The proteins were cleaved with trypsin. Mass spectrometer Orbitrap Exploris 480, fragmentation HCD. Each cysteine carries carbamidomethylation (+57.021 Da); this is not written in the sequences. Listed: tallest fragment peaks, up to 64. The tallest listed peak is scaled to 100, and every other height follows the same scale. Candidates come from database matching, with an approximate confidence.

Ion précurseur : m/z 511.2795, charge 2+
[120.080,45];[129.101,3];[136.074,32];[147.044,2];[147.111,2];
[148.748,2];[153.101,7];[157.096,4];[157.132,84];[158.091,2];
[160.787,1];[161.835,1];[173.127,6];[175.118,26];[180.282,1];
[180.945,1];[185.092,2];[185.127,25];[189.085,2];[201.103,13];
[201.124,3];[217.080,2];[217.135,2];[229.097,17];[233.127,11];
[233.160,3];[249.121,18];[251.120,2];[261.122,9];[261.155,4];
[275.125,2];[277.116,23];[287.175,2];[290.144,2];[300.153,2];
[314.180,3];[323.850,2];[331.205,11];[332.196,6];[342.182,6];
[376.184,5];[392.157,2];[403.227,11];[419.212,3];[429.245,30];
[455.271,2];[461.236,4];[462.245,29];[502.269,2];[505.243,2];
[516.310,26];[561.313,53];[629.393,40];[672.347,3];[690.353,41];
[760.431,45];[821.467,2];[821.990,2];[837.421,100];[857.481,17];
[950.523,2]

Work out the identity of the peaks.
175.118 -> y1; 331.205 -> y3; 462.245 -> y4; 561.313 -> y5; 690.353 -> y6; 837.421 -> y7; 419.212 -> y7++; 185.127 -> b2; 332.196 -> b3; 461.236 -> b4; 158.091 -> y1-NH3; 672.347 -> y6-H2O; 314.180 -> b3-H2O; 157.132 -> a2; 502.269 -> precursor-H2O++; 129.101 -> int. GV-CO; 157.096 -> int. GV; 249.121 -> int. FE-CO; 261.155 -> int. IF; 277.116 -> int. FE; 376.184 -> int. FEV; 120.080 -> immonium F

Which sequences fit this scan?
AIFEVMGVR (0.99)

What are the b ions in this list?
b2, b3 and b4.

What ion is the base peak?
Identity of m/z 837.421: y7 - the last 7 residues (FEVMGVR), charge 1+.

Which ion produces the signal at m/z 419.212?
The peak at m/z 419.212 is the ion y7++, which here means the last 7 residues (FEVMGVR), charge 2+.